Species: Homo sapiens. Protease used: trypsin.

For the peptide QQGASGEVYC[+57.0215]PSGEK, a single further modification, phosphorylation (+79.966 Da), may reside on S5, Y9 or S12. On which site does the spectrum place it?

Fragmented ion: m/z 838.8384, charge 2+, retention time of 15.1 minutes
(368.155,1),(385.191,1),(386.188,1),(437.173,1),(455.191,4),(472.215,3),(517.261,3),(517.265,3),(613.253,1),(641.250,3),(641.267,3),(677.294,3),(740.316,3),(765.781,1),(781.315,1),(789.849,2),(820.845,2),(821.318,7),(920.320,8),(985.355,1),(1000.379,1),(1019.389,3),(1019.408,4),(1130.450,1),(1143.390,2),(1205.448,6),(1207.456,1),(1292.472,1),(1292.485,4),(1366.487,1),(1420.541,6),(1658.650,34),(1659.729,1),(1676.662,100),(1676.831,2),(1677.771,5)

The modification lies on Y9, hence QQGASGEVY[+79.9663]C[+57.0215]PSGEK. The observation of y5 at 517.261, y6 at 677.294 and b9 at 1000.379 is consistent with Y9 and inconsistent with S12. The ions y7 at 920.320, y8 at 1019.389 and y10 at 1205.448 fit Y9 and not S5.

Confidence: high, 99%
Marked peaks: b4-NH3 at 368.155, b5-NH3 at 455.191, b5 at 472.215, y5 at 517.261, b7-NH3 at 641.250, y6 at 677.294, b8-NH3 at 740.316, prec-H3PO4(2+) at 789.849, y7 at 920.320, b9 at 1000.379, y8 at 1019.389, b10-NH3 at 1143.390, y10 at 1205.448, y11 at 1292.485, y13 at 1420.541, prec at 1676.662